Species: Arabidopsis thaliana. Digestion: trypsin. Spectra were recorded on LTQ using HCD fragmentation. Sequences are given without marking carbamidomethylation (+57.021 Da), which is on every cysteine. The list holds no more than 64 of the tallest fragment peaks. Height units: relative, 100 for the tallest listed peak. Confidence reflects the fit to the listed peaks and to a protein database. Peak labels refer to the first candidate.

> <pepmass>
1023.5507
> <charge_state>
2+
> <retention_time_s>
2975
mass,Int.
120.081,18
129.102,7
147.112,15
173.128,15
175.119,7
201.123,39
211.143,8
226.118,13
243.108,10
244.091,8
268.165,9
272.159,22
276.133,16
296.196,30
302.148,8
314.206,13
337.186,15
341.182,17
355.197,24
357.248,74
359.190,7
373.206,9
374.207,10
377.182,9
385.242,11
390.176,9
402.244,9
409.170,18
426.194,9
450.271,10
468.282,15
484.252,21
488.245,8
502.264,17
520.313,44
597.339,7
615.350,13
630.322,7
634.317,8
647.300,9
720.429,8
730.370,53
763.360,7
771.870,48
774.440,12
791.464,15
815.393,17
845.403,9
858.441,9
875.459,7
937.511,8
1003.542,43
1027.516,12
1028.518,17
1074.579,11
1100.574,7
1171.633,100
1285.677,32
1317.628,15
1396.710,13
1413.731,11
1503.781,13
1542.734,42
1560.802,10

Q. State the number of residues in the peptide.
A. Residues: 19.

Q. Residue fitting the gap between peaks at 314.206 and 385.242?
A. Gap: 71.036 | Match: alanine (A) | Residue mass: 71.037

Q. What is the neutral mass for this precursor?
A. 2045.087 Da, which is the difference m/z − 1.00728 multiplied by 2.

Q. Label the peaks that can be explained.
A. y1+ +K 147.112, y3+ +PL 357.248, y4+ +Y 520.313, y6+ +TV 720.429, y7+ +A 791.464, y9+ +PD 1003.542, y10+ +A 1074.579, y11+ +P 1171.633, y12+ +N 1285.677, y13+ +Q 1413.731, y14+ +F 1560.802, b2+ +LS 201.123, b3+ +I 314.206, b4+ +A 385.242, b8+ 875.459, y1-H2O+ 129.102, y7-NH3+ 774.440, y13-NH3+ 1396.710, b3-H2O+ 296.196, b5-H2O+ 468.282, b6-H2O+ 615.350, b8-NH3+ 858.441, a2+ 173.128, int PL 211.143, int QN 243.108, int FQ 276.133, int SIAT 373.206, int YPL 374.207, int TFQ 377.182, int FQN 390.176, int PDATVY 647.300, Imm-F 120.081

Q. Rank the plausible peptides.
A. LSIATFQNPAPDATVYPLK, probability 99%
Probably co-isolated: SLASFPQGCYYSTALGGLR/2 at m/z 1024.50, with y1+ 175.119, b3+ 272.159, b4+ 359.190, y4+ 402.244, y9+ 937.511, y10+ 1100.574, y12+ 1317.628, y14+ 1542.734